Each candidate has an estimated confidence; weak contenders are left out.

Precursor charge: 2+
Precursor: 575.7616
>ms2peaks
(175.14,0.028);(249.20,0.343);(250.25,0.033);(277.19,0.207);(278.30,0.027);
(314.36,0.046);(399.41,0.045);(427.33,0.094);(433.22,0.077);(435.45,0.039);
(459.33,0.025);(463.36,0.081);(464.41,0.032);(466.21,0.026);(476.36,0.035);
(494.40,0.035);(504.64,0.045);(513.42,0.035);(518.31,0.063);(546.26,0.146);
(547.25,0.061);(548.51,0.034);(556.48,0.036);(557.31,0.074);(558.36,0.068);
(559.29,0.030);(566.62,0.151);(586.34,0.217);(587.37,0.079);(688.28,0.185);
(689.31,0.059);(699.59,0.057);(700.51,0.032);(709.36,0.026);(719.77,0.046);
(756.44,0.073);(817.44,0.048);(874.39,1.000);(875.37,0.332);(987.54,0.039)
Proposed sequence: YLGEDPWDR
Chance of being right: 99%
Close rivals: none
Modifications: none; Elemental formula: C52H71N13O17; Monoisotopic mass: 1149.5091 Da; Error: -0.4 ppm; Intensity explained: 63%; Backbone bonds with an ion: 6 of 8; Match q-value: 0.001; Observed mass: 1149.509 Da; Order taken from the database: D5-P6, W7-D8
Labelled peaks:
mz,ion
175.14,y1
249.20,a2
277.19,b2
459.33,y3-NH3
463.36,b4
464.41,b4 13C
476.36,y3
494.40,y8²⁺
566.62,p-H2O²⁺
688.28,y5
689.31,y5 13C
817.44,y6
874.39,y7
875.37,y7 13C
987.54,y8

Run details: Organisms in this study: Bathymodiolus thermophilus and Bathymodiolus azoricus. Sample conditions: material: gill tissue. Proteolysis was carried out with trypsin. Fragment m/z values are accurate only to about 0.5.